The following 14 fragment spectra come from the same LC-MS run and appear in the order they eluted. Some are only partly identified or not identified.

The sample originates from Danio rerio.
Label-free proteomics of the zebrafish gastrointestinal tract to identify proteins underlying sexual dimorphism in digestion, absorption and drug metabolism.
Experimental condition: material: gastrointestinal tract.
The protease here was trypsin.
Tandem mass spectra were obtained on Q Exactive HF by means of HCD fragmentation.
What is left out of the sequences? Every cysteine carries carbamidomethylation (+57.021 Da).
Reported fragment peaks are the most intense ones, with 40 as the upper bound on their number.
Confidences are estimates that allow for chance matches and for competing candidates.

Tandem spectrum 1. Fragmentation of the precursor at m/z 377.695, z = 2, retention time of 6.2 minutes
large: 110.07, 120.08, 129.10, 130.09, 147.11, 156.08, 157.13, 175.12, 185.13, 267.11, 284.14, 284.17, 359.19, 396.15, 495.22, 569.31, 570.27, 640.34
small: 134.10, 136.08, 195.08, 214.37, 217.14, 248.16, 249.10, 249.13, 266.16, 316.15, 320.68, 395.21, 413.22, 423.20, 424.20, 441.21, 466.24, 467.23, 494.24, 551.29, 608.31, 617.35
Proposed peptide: not identified
Observed mass: 753.375 Da

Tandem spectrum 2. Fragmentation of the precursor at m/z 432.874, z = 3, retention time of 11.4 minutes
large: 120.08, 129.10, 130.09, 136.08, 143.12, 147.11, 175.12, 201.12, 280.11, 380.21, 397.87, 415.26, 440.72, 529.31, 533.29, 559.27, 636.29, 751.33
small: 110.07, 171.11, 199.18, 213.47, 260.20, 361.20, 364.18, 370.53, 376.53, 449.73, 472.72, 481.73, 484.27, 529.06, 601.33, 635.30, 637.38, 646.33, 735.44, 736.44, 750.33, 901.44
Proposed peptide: no reliable match
Observed mass: 1295.600 Da

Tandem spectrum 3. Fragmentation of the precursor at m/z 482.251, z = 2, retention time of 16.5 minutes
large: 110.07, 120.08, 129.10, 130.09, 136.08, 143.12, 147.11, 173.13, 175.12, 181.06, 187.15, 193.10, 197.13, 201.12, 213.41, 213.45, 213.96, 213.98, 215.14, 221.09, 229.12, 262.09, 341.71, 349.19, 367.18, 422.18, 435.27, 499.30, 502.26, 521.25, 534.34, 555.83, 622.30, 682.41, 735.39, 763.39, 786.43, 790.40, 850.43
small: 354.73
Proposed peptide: VEITVSCR
Confidence: very likely, 90%
Mods: only the fixed ones | Formula: C39H70N12O14S | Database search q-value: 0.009 | Observed mass: 962.487 Da
Peaks accounted for:
mz,ion
175.12,y(1)
201.12,a(2)
229.12,b(2)
422.18,y(3)
521.25,y(4)
622.30,y(5)
735.39,y(6)

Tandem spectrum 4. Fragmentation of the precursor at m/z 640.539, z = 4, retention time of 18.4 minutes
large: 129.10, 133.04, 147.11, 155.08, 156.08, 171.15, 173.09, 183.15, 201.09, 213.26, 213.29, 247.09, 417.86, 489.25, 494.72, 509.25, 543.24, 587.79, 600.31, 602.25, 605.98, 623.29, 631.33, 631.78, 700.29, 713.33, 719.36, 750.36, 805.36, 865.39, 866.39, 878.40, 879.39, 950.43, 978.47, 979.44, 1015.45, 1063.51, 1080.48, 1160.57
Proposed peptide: KDKEDEDAGPPCGPIACNETVEK
Confidence: very likely, 90%
Mods: only the fixed ones | Formula: C104H167N29O42S2 | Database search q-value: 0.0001 | Observed mass: 2558.127 Da
Peaks accounted for:
mz,ion
129.10,y(1)-H2O
133.04,imm. C(cam)
147.11,y(1)
494.72,b(9)++
543.24,b(10)++
700.29,b(13)++
719.36,y(6)
805.36,b(15)++
879.39,y(7)
950.43,y(8)
1063.51,y(9)
1160.57,y(10)

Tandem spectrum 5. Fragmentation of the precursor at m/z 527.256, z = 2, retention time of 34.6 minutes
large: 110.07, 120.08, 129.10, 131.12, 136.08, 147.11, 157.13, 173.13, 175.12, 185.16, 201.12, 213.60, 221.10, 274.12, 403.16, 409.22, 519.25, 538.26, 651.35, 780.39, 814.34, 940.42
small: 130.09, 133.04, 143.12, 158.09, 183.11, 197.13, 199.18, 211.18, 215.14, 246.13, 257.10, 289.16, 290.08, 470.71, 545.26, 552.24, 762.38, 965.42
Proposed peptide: LCEIESFR
Confidence: near certain, 98%
Mods: only the fixed ones | Formula: C45H72N12O15S | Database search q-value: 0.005 | Observed mass: 1052.497 Da
Peaks accounted for:
mz,ion
120.08,imm. F
133.04,imm. C(cam)
158.09,y(1)-NH3
175.12,y(1)
246.13,a(2)
274.12,b(2)
403.16,b(3)
409.22,y(3)
470.71,y(7)++
538.26,y(4)
651.35,y(5)
762.38,y(6)-H2O
780.39,y(6)
940.42,y(7)

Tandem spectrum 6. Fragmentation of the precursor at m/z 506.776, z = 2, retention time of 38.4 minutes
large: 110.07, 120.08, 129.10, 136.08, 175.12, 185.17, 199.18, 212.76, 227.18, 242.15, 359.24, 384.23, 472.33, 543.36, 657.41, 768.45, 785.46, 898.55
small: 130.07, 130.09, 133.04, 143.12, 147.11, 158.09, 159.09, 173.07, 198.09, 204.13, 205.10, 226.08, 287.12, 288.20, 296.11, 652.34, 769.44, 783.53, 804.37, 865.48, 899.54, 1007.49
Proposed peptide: FGQAFTTLK
Confidence: very likely, 90%
Mods: none | Formula: C48H73N11O13 | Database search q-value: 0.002 | Observed mass: 1011.537 Da
Peaks accounted for:
mz,ion
120.08,imm. F
129.10,y(1)-H2O
130.09,y(1)-NH3
147.11,y(1)
205.10,b(2)
865.48,y(8)

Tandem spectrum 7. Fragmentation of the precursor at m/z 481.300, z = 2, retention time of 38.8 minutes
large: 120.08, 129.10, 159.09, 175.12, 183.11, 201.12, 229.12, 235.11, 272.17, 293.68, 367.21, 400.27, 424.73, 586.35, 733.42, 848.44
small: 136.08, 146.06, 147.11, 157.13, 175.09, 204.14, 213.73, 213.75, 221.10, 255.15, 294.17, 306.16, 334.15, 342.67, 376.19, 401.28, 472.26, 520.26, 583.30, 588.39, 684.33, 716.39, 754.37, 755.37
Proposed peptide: no reliable match
Observed mass: 960.585 Da

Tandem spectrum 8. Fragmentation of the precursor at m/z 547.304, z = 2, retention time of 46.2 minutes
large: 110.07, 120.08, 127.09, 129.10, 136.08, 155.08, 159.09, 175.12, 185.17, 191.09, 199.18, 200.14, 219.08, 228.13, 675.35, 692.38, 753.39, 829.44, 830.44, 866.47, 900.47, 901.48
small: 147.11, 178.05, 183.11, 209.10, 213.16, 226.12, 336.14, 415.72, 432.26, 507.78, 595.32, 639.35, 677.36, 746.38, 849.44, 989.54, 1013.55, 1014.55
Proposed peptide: NIINSYITR
Confidence: likely, 80%
Observed mass: 1092.593 Da
Peaks accounted for:
mz,ion
136.08,imm. Y
175.12,y(1)
200.14,a(2)
228.13,b(2)
639.35,y(5)
753.39,y(6)
866.47,y(7)
901.48,b(8)-H2O
Likely co-fragmented peptide: M(+15.99)AAGFMLAHPYGVTR, 3+, precursor 546.60. Ions: b(2) 219.08, y(4) 432.26, y(5) 595.32, y(6) 692.38, y(7) 829.44, y(8) 900.47

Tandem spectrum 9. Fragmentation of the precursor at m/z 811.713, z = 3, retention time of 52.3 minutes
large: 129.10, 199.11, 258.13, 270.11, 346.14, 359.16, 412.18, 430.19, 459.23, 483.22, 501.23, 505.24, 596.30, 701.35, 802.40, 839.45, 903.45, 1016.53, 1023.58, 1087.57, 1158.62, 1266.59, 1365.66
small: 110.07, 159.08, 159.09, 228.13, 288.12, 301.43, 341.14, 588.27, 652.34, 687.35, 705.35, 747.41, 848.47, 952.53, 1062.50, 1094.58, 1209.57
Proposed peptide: unknown
Observed mass: 2432.117 Da

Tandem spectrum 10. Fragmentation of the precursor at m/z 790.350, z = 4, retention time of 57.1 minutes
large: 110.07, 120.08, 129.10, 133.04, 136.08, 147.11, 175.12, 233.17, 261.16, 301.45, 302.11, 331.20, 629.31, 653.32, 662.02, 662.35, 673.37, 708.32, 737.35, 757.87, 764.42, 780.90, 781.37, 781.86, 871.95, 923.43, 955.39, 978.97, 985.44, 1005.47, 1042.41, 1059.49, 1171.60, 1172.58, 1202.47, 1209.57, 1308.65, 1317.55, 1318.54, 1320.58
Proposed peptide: LPM(+15.99)PNLKDELHHSGWNACSSCFDDPSK
Confidence: very likely, 90%
Mods: oxidation on M3 | Formula: C134H200N38O45S3 | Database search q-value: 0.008 | Observed mass: 3157.371 Da
Peaks accounted for:
mz,ion
110.07,imm. H
120.08,imm. F
129.10,y(1)-H2O
133.04,imm. C(cam)
147.11,y(1)
331.20,y(3)
629.31,b(16)+++
708.32,y(6)
955.39,y(8)
978.97,b(17)++
1042.41,y(9)
1202.47,y(10)

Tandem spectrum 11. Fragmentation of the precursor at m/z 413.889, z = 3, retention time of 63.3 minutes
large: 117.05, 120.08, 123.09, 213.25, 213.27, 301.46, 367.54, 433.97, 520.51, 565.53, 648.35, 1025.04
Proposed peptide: RTVYQM(+15.99)ALNK
Confidence: long shot, 35%
Observed mass: 1238.645 Da
Peaks accounted for:
mz,ion
648.35,b(5)

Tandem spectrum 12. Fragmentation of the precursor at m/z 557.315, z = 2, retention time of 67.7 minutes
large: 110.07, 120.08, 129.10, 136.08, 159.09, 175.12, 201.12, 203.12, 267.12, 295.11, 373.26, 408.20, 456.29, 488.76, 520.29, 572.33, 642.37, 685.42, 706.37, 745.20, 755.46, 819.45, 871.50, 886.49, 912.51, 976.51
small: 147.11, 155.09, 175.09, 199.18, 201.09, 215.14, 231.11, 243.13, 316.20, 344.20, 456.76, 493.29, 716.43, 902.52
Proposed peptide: IEWLFIHR
Confidence: likely, 70%
Observed mass: 1112.615 Da
Peaks accounted for:
mz,ion
110.07,imm. H
120.08,imm. F
159.09,imm. W
175.12,y(1)
215.14,a(2)
243.13,b(2)
572.33,y(4)
685.42,y(5)
871.50,y(6)
Likely co-fragmented peptide: M(+15.99)FLWM(+15.99)VVR, 2+, precursor 557.28. Ions: b(2) 295.11, y(3) 373.26, b(3) 408.20, y(4) 520.29, y(5) 706.37, y(6) 819.45

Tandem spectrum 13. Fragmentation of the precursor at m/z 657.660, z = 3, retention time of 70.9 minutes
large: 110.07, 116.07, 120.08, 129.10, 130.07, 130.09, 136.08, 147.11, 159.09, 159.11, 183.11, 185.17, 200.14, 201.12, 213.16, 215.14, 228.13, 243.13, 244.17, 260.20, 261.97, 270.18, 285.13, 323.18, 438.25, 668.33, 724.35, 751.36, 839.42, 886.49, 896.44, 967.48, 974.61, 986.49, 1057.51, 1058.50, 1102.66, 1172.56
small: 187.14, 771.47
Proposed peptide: VAGINACGRGTFSEVSAFK
Confidence: toss-up, 40%
Observed mass: 1969.958 Da
Peaks accounted for:
mz,ion
120.08,imm. F
129.10,y(1)-H2O
130.09,y(1)-NH3
147.11,y(1)
183.11,y(3)++
200.14,a(3)
228.13,b(3)
751.36,b(15)-H2O++
1057.51,b(11)

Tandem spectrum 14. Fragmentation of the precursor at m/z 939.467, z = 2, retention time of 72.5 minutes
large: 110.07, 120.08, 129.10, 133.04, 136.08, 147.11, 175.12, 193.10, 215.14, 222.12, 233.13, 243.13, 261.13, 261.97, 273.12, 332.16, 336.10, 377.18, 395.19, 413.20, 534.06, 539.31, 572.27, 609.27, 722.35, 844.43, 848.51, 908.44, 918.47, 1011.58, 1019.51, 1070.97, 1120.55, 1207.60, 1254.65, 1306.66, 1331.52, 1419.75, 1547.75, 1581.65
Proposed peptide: DASGQLVSTTWEDVLTR
Confidence: very likely, 90%
Mods: none | Formula: C80H128N22O30 | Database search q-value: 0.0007 | Observed mass: 1876.919 Da
Peaks accounted for:
mz,ion
175.12,y(1)
273.12,internal SGQ
572.27,b(6)
918.47,y(7)
1019.51,y(8)
1120.55,y(9)
1207.60,y(10)
1306.66,y(11)
1419.75,y(12)